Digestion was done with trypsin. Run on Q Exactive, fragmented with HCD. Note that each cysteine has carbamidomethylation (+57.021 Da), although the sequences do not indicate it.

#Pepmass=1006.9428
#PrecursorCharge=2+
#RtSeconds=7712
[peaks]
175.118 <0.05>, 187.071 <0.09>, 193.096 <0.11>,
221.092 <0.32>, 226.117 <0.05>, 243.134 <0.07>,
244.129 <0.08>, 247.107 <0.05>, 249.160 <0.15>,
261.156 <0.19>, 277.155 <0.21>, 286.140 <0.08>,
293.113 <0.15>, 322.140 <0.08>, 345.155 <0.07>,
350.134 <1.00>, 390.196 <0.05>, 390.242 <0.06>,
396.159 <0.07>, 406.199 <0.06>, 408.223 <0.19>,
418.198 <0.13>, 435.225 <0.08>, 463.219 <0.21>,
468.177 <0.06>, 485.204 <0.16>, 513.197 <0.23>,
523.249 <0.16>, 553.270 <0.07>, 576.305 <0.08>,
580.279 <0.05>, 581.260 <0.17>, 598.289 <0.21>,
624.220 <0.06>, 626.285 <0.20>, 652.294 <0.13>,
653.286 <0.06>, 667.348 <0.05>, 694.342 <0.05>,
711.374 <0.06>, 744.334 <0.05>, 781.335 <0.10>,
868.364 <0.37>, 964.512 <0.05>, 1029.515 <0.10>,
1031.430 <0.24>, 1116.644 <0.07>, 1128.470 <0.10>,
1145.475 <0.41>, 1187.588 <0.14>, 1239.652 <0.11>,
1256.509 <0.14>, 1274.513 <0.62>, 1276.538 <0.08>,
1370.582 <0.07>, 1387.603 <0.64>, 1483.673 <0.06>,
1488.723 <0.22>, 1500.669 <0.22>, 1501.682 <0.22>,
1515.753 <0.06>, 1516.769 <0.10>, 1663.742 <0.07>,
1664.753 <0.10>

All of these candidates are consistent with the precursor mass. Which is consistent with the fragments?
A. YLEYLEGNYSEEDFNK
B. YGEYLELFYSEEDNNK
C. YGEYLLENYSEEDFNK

C - YGEYLLENYSEEDFNK.

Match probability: 0.99
Peaks accounted for:
GE internal: 187.07
a2+: 193.10
b2+: 221.09
LE internal: 243.13
y2-NH3+: 244.13
YL-CO internal: 249.16
y2+: 261.16
YL internal: 277.16
EY internal: 293.11
a3+: 322.14
b3+: 350.13
EYL internal: 406.20
y3+: 408.22
GEYL internal: 463.22
a4+: 485.20
b4+: 513.20
y4+: 523.25
a5+: 598.29
b5+: 626.29
y5+: 652.29
y6+: 781.34
y7+: 868.36
y8+: 1031.43
y9+: 1145.48
y10-H2O+: 1256.51
y10+: 1274.51
y11-NH3+: 1370.58
y11+: 1387.60
y12-NH3+: 1483.67
y12+: 1500.67
y12+ isotope: 1501.68
y13+: 1663.74
y13+ isotope: 1664.75